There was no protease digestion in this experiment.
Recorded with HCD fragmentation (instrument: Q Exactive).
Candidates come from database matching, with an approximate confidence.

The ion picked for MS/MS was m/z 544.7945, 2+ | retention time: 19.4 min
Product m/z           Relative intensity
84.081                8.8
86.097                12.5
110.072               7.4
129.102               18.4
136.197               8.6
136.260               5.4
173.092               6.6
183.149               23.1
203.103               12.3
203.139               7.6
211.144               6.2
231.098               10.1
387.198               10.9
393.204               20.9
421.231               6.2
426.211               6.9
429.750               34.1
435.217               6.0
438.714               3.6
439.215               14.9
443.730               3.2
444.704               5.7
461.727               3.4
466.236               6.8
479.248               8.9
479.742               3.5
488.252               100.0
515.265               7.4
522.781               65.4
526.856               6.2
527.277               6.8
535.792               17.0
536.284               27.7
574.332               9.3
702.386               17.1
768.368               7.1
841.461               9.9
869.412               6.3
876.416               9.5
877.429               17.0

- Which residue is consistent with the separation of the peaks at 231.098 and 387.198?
  That is a gap of 156.100, so it matches arginine (R) (residue mass 156.101).

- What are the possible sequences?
  TERQGGRTAL (prob. 99%)

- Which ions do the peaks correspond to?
  86.097 is immonium L/I; 173.092 is TA internal; 203.103 is a2; 203.139 is y2; 231.098 is b2; 387.198 is b3; 393.204 is b7++; 421.231 is y8-NH3++; 429.750 is y8++; 435.217 is b8-NH3++; 443.730 is b8++; 479.248 is b9++; 515.265 is b4; 535.792 is precursor-H2O++; 536.284 is precursor-NH3++; 574.332 is y6; 702.386 is y7; 768.368 is b7-NH3; 841.461 is y8-NH3

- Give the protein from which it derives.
  Nuclear factor NF-kappa-B p100 subunit (NFKB2, Q00653), residues 629 to 638.